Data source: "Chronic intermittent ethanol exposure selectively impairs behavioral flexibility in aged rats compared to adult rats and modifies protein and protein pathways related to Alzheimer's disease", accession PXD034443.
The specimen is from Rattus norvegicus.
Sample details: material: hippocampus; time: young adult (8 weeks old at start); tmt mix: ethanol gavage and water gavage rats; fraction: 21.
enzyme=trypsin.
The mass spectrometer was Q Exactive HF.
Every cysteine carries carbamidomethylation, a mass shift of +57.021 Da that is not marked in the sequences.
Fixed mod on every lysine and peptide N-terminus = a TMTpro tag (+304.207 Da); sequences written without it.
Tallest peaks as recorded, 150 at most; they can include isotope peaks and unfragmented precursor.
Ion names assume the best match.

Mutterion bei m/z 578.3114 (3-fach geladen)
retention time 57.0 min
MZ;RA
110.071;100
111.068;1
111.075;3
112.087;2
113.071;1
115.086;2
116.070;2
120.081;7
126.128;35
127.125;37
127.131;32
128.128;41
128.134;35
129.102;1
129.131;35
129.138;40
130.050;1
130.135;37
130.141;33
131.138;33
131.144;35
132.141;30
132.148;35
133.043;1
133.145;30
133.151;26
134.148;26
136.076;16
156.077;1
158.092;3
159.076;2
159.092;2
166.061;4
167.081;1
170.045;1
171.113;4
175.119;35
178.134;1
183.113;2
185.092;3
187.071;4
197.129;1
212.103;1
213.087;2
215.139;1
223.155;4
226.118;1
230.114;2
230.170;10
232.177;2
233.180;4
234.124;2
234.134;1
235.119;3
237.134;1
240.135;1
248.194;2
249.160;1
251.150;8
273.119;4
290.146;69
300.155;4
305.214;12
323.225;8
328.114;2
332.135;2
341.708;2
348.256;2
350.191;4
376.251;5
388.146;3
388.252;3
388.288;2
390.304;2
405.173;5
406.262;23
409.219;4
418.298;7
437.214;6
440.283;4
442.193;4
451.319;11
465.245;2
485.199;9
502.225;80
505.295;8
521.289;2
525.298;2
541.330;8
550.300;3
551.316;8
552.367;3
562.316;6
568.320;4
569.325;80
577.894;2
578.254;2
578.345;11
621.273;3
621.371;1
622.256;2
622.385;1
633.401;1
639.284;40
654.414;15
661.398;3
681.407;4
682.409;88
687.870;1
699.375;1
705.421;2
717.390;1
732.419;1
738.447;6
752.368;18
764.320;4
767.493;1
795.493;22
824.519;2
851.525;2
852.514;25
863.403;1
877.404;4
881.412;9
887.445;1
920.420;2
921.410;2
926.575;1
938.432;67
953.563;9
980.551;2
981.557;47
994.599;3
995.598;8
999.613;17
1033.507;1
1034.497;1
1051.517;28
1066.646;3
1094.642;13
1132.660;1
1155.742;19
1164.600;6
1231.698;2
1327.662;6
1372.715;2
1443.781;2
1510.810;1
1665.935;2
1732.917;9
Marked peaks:
175.119,y1
290.146,y2
405.173,y3
502.225,y4
639.284,y5
752.368,y6
881.412,y7
938.432,y8
1051.517,y9
1164.600,y10
1327.662,y11
406.262,b1
569.325,b2
682.409,b3
795.493,b4
852.514,b5
981.557,b6
1094.642,b7
1231.698,b8
1443.781,b10
158.092,y1-NH3
273.119,y2-NH3
388.146,y3-NH3
485.199,y4-NH3
621.273,y5-H2O
622.256,y5-NH3
863.403,y7-H2O
920.420,y8-H2O
921.410,y8-NH3
1033.507,y9-H2O
1034.497,y9-NH3
551.316,b2-H2O
541.330,a2
654.414,a3
767.493,a4
824.519,a5
953.563,a6
1066.646,a7
1732.917,precursor
159.076,internal GE-CO
171.113,internal IG
185.092,internal PD-CO
187.071,internal GE
213.087,internal PD
223.155,internal LH-CO
235.119,internal HP
251.150,internal LH
300.155,internal IGE
328.114,internal PDD
437.214,internal GELH
110.071,imm. H
112.087,imm. R-NH3
136.076,imm. Y
305.214,intact tag
126.128,tag reporter
127.125,tag reporter
127.131,tag reporter
128.128,tag reporter
128.134,tag reporter
129.131,tag reporter
129.138,tag reporter
130.135,tag reporter
130.141,tag reporter
131.138,tag reporter
131.144,tag reporter
132.141,tag reporter
132.148,tag reporter
133.145,tag reporter
133.151,tag reporter
134.148,tag reporter
111.075,imm. H 13C
What it could be: {"TYIIGELHPDDR": "almost certain"}
Molecular formula: C71[13C]7H122N18[15N]2O24 | Theoretical neutral mass: 1731.9116 Da | Precursor mass error: +0.4 ppm | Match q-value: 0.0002 | Order not shown by the fragments: none